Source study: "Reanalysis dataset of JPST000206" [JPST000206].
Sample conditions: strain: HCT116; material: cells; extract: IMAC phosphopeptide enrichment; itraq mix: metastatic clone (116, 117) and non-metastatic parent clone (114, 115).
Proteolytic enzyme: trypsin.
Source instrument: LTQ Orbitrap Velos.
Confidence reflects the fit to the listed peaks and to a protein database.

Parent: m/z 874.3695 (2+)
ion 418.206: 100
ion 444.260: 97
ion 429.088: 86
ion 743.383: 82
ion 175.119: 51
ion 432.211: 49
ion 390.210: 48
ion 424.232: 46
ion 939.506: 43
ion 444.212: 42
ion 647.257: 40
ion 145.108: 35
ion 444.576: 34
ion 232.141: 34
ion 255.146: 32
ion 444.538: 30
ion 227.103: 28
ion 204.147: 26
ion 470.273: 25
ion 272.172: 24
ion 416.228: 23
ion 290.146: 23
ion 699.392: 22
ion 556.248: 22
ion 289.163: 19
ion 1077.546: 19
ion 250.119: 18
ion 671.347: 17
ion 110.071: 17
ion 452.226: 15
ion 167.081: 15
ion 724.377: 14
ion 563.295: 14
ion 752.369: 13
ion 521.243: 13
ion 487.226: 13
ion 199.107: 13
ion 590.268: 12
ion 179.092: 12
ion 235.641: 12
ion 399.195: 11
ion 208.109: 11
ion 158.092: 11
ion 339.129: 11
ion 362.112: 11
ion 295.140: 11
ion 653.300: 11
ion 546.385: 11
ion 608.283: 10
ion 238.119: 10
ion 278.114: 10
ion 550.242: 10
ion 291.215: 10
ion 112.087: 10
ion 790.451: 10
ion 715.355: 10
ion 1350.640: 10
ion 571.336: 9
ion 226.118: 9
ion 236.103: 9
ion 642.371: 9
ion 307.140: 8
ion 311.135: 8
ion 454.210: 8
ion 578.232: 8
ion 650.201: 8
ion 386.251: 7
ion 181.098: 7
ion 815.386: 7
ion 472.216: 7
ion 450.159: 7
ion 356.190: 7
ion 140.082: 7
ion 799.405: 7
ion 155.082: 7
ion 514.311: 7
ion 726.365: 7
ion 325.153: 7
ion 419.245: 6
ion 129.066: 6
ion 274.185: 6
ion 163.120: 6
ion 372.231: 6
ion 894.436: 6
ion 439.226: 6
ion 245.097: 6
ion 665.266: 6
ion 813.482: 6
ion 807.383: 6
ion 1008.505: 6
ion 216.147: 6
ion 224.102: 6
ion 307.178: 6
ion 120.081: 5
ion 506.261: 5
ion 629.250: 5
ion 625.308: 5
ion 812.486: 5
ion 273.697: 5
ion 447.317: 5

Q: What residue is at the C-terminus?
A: R, arginine.

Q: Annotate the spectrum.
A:
- 175.12: y1 +R
- 272.17: y2 +P
- 563.30: y5 +GSF
- 807.38: y7 +PM[+15.9949]
- 232.14: b1 +[+144.1021]-S
- 289.16: b2 +G
- 418.21: b3 +E
- 578.23: b4 +C[+57.0215]
- 158.09: y1-NH3
- 255.15: y2-NH3
- 743.38: y7-CH4SO
- 939.51: y9-CH4SO
- 647.26: b5-H3PO4
- 204.15: a1
- 390.21: a3
- 550.24: a4
- 112.09: Imm-R-NH3
- 120.08: Imm-F
- 145.11: cleaved tag

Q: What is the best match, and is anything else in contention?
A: [+144.1021]-SGEC[+57.0215]S[+79.9663]PVPM[+15.9949]GSFPR
Estimated confidence: 99%

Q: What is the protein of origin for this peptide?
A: Adenomatous polyposis coli protein (APC, P25054), residues 107 to 120.

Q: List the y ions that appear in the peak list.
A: y1, y2, y5 and y7.

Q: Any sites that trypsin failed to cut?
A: No, none.